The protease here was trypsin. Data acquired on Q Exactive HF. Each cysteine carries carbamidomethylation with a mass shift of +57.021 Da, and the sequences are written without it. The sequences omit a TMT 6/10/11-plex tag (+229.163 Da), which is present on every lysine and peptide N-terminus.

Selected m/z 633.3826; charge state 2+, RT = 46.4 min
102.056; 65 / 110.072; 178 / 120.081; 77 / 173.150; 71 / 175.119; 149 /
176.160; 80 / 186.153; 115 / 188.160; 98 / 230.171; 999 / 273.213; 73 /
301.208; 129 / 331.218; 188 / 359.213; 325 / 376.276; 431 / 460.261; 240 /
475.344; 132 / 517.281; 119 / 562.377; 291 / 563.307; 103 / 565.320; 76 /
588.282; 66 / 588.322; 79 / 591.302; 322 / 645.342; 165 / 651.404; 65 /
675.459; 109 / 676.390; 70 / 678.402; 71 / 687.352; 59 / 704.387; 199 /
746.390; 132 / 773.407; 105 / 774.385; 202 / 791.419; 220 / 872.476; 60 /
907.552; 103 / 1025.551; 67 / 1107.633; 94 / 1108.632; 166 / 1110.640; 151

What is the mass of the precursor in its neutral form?
With 1.00728 as the proton mass, (m/z − 1.00728) × 2 = 1264.751 Da.

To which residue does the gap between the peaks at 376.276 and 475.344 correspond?
They sit 99.068 apart, and that matches valine (V) (residue mass 99.068).

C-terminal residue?
That is lysine (K).

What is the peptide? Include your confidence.
ETMLSVK
Chance of being right: 99%

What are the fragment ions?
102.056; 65 immonium E / 110.072; 178 ? / 120.081; 77 ? / 173.150; 71 ? / 175.119; 149 ? /
176.160; 80 ? / 186.153; 115 ? / 188.160; 98 ? / 230.171; 999 cleaved tag / 273.213; 73 ? /
301.208; 129 ? / 331.218; 188 a1 / 359.213; 325 b1 / 376.276; 431 y1 / 460.261; 240 b2 /
475.344; 132 y2 / 517.281; 119 ? / 562.377; 291 y3 / 563.307; 103 a3 / 565.320; 76 ? /
588.282; 66 ? / 588.322; 79 ? / 591.302; 322 b3 / 645.342; 165 ? / 651.404; 65 ? /
675.459; 109 y4 / 676.390; 70 a4 / 678.402; 71 ? / 687.352; 59 ? / 704.387; 199 b4 /
746.390; 132 ? / 773.407; 105 b5-H2O / 774.385; 202 ? / 791.419; 220 b5 / 872.476; 60 b6-H2O /
907.552; 103 y6 / 1025.551; 67 ? / 1107.633; 94 ? / 1108.632; 166 ? / 1110.640; 151 ?
Probably mixed in: ASEAGEVPFNHEILR (3+, m/z 633.34): y1 175.119, b3 517.281, b4 588.322, b5 645.342, b6 774.385, y8 1025.551